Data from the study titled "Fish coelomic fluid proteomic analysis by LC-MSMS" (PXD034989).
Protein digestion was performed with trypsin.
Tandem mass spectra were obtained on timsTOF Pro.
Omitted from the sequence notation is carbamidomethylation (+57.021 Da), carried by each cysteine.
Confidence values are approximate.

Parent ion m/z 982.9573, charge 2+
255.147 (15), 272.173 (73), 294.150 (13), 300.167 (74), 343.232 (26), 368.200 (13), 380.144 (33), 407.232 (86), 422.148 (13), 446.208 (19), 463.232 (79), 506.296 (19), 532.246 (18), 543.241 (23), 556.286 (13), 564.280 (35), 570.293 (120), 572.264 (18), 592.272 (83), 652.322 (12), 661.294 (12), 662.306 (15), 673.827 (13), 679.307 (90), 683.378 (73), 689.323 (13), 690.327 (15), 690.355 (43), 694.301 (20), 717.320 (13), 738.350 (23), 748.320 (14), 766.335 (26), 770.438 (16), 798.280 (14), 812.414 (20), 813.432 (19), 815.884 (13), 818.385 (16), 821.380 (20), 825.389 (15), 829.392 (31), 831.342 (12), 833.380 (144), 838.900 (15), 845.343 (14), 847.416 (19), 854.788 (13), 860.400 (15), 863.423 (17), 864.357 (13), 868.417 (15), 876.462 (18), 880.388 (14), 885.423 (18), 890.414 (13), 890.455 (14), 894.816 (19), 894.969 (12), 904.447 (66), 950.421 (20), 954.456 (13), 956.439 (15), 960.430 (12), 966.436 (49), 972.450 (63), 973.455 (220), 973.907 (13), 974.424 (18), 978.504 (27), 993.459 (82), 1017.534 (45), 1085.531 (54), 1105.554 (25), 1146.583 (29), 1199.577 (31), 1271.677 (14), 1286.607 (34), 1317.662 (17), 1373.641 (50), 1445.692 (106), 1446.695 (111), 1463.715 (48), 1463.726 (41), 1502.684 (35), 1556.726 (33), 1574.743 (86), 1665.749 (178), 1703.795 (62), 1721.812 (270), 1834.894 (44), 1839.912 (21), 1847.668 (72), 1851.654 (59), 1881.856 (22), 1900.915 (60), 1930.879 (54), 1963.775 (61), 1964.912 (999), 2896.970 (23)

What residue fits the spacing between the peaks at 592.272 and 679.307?
Between the peaks lies a gap of 87.035, matching serine (S), for which the residue mass is 87.032.

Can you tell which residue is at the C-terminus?
K = lysine.

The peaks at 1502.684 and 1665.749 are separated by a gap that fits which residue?
The gap equals 163.065 and corresponds to tyrosine (Y), which has a residue mass of 163.063.

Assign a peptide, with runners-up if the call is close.
#1 WLYESSNICELYLM[+15.9949]K 0.99

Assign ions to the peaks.
| m/z | ion |
|---|---|
| 294.15 | y2 +M[+15.9949]K |
| 407.23 | y3 +L |
| 570.29 | y4 +Y |
| 683.38 | y5 +L |
| 812.41 | y6 +E |
| 972.45 | y7 +C |
| 1085.53 | y8 +I |
| 1199.58 | y9 +N |
| 1286.61 | y10 +S |
| 1373.64 | y11 +S |
| 1502.68 | y12 +E |
| 1665.75 | y13 +Y |
| 833.38 | y13++ |
| 300.17 | b2 +WL |
| 463.23 | b3 +Y |
| 592.27 | b4 +E |
| 679.31 | b5 +S |
| 766.34 | b6 +S |
| 880.39 | b7 +N |
| 993.46 | b8 +I |
| 343.23 | y3-CH4SO |
| 506.30 | y4-CH4SO |
| 661.29 | b5-H2O |
| 748.32 | b6-H2O |
| 272.17 | a2 |
| 564.28 | a4 |
| 1964.91 | precursor |
| 380.14 | internal YES |

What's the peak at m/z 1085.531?
m/z 1085.531 corresponds to y8, i.e. the last 8 residues (ICELYLMK), charge 1+.